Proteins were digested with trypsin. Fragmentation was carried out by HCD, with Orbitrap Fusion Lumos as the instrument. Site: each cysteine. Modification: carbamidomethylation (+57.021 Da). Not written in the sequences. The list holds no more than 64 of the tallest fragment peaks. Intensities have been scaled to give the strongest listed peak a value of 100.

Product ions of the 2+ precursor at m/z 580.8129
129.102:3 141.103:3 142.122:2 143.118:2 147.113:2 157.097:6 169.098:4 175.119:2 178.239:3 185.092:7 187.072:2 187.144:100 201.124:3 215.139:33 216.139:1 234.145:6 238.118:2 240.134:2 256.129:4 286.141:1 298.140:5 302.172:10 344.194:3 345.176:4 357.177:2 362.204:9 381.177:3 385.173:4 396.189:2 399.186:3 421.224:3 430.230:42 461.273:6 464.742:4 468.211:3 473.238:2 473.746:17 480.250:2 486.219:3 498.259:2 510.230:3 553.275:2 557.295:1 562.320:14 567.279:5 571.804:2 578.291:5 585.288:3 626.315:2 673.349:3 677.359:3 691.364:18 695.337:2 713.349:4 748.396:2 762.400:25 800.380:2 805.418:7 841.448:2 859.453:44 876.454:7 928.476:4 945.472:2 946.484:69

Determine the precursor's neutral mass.
The value is 1159.611 Da, the product of (m/z − 1.00728) and 2.

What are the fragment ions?
  187.144 a2
  946.484 y9
  859.453 y8
  430.230 y8^2+
  215.139 b2
  762.400 y7
  691.364 y6
  473.746 y9^2+
  562.320 y5
  302.172 b3
  362.204 y3
  185.092 internal SP
  461.273 y4
  157.097 internal SP-CO
  234.145 y2
  298.140 internal PAE
  464.742 y9-H2O^2+
  928.476 y9-H2O
  256.129 internal SPA
  169.098 internal PA
  385.173 internal SPAE
  345.176 y3-NH3
  344.194 y3-H2O
  129.102 y1-H2O
  141.103 internal PA-CO
  673.349 y6-H2O
  399.186 internal PAET
  201.124 internal IS
  421.224 y8-H2O^2+
  626.315 internal PAETVQ
  147.113 y1
  841.448 y8-H2O
  498.259 internal PAETV
  238.118 internal SPA-H2O
  571.804 p-H2O^2+

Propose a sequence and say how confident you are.
TISPAETVQSK
Estimated confidence: 0.99